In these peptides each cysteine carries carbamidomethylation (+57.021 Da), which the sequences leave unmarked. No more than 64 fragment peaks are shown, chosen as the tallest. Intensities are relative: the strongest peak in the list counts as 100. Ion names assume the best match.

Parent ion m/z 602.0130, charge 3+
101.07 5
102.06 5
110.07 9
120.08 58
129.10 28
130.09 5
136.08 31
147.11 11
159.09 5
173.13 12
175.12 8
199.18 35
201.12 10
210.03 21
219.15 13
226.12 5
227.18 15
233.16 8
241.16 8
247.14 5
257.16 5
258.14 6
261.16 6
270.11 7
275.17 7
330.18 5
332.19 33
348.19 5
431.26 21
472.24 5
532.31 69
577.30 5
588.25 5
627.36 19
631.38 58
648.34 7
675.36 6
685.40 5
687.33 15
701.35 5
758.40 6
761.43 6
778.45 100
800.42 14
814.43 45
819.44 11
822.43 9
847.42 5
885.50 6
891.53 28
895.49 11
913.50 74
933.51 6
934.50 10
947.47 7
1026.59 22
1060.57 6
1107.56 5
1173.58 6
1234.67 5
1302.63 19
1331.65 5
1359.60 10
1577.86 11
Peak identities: y1 (147.11) | y2 (275.17) | y3 (332.19) | y4 (431.26) | y5 (532.31) | y6 (631.38) | y7 (778.45) | y8 (891.53) | y11 (1234.67) | y14 (1577.86) | b2 (227.18) | b7 (814.43) | b8 (913.50) | b9 (1026.59) | y1-H2O (129.10) | y1-NH3 (130.09) | y2-H2O (257.16) | y2-NH3 (258.14) | y7-NH3 (761.43) | b8-H2O (895.49) | a2 (199.18) | a8 (885.50) | VT-CO internal (173.13) | VT internal (201.12) | FV-CO internal (219.15) | IF-CO internal (233.16) | FV internal (247.14) | IF internal (261.16) | FVT-H2O internal (330.18) | FVT internal (348.19) | KDEV internal (472.24) | imm Q (101.07) | imm E (102.06) | imm F (120.08)
Proposed peptide: LLTNKDEVIFVTVGQK, very high, 99%
Modifications: none | Error: +1.6 ppm | Share of listed intensity explained: 73% | Backbone bonds with an ion: 11 of 15 | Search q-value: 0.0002 | From protein: Universal stress domain containing protein (ACA1_399900, L8GID1) | Residues: 24-39 | Protein's organism: Acanthamoeba castellanii | Measured neutral mass: 1803.017 Da

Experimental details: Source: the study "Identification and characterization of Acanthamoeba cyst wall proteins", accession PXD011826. The sample derives from Acanthamoeba castellanii str. Neff. Recorded for this sample: strain: Neff; material: purified mature cyst walls. The protein sample was treated with trypsin for digestion.